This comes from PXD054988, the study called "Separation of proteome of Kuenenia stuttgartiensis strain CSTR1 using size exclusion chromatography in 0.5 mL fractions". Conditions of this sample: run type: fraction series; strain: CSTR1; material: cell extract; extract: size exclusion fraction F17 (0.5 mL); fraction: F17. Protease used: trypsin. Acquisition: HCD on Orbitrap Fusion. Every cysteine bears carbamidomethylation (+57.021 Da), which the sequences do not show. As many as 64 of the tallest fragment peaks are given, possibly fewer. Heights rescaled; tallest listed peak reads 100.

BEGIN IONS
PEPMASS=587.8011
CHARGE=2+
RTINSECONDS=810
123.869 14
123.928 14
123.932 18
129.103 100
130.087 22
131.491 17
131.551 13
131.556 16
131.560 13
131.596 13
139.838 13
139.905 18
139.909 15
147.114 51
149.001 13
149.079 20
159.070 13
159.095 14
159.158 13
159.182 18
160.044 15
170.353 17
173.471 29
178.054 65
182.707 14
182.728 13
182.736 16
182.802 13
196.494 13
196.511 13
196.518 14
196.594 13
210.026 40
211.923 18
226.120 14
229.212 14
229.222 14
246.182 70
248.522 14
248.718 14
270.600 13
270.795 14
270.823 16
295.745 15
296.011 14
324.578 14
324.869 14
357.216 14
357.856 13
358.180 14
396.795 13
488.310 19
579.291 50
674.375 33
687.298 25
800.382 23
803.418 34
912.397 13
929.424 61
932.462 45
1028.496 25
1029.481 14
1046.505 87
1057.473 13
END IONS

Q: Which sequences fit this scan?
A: {"KNEEGEIEVK": 0.99}

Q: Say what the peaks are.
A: y1 at 147.114, y2 at 246.182, y4 at 488.310, y6 at 674.375, y7 at 803.418, y8 at 932.462, y9 at 1046.505, b6 at 687.298, b7 at 800.382, b8 at 929.424, b9 at 1028.496, y1-H2O at 129.103, y1-NH3 at 130.087, y3-H2O at 357.216, y9-NH3 at 1029.481, b2-NH3 at 226.120, b8-NH3 at 912.397, precursor-NH3(2+) at 579.291